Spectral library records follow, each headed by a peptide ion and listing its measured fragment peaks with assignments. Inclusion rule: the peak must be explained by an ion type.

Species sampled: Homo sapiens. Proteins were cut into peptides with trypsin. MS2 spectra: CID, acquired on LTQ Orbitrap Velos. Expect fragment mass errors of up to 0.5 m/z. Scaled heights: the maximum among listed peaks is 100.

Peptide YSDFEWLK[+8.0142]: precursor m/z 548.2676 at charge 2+
```text
mass=223.1, height=21 a(2)+
mass=251.1, height=14 b(2)+
mass=268.3, height=3 y(2)+
mass=348.2, height=5 b(3)-H2O+
mass=366.1, height=6 b(3)+
mass=454.3, height=11 y(3)+
mass=485.2, height=5 a(4)+
mass=583.4, height=22 y(4)+
mass=584.3, height=2 y(4)+ isotope
mass=642.1, height=3 b(5)+
mass=643.2, height=1 b(5)+ isotope
mass=730.4, height=27 y(5)+
mass=731.4, height=9 y(5)+ isotope
mass=845.4, height=100 y(6)+
mass=846.4, height=32 y(6)+ isotope
mass=914.4, height=4 y(7)-H2O+
mass=932.4, height=45 y(7)+
mass=933.5, height=19 y(7)+ isotope
mass=941.4, height=6 b(7)+
```
Chance of being right: 0.99

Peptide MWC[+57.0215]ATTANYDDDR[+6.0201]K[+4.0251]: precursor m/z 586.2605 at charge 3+
```text
mass=290.1, height=10 a(2)+
mass=318.1, height=5 b(2)+
mass=478.2, height=8 b(3)+
mass=543.1, height=9 y(4)+
mass=550.5, height=13 b(9)++
mass=640.4, height=21 y(11)++ or y(5)-H2O+
mass=658.3, height=9 y(5)+
mass=720.5, height=100 y(12)++
mass=813.5, height=33 y(13)++
mass=821.4, height=7 y(6)+
mass=935.4, height=5 y(7)+
```
Chance of being right: 0.99

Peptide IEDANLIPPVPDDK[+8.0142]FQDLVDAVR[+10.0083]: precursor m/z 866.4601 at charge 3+
```text
mass=526.1, height=3 b(5)-NH3+
mass=639.2, height=5 b(6)-NH3+
mass=640.3, height=2 b(6)-NH3+ isotope
mass=656.3, height=4 b(6)+
mass=682.3, height=4 y(6)+
mass=752.3, height=6 b(7)-NH3+
mass=753.4, height=3 b(7)-NH3+ isotope
mass=768.1, height=6 y(13)++
mass=769.2, height=13 b(7)+
mass=770.3, height=3 b(7)+ isotope
mass=906.1, height=4 y(16)-H2O++
mass=914.8, height=100 y(16)++
mass=971.6, height=22 y(17)++
mass=1028.2, height=4 y(18)++
mass=1178.2, height=3 y(21)++
mass=1535.6, height=3 y(13)+
mass=1536.6, height=1 y(13)+ isotope
```
Chance of being right: 0.99

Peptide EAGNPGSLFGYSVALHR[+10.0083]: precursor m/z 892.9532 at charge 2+
```text
mass=435.2, height=11 y(3)+
mass=506.3, height=14 y(4)+
mass=508.1, height=6 b(6)-H2O+
mass=509.2, height=11 b(6)-NH3+
mass=595.3, height=6 b(7)-H2O+
mass=596.2, height=7 b(7)-NH3+
mass=605.3, height=10 y(5)+
mass=692.4, height=47 y(6)+
mass=693.4, height=7 y(6)+ isotope
mass=707.2, height=71 y(13)++
mass=726.4, height=9 b(8)+
mass=855.5, height=25 y(7)+
mass=912.4, height=70 y(8)+
mass=913.4, height=30 y(8)+ isotope
mass=930.3, height=7 b(10)+
mass=1041.6, height=8 y(9)-H2O+
mass=1059.5, height=100 y(9)+
mass=1060.4, height=29 y(9)+ isotope
mass=1093.4, height=8 b(11)+
mass=1172.6, height=28 y(10)+
mass=1173.7, height=12 y(10)+ isotope
mass=1259.7, height=11 y(11)+
mass=1260.8, height=6 y(11)+ isotope
mass=1316.6, height=13 y(12)+
mass=1413.7, height=43 y(13)+
mass=1414.7, height=25 y(13)+ isotope
```
Chance of being right: 0.99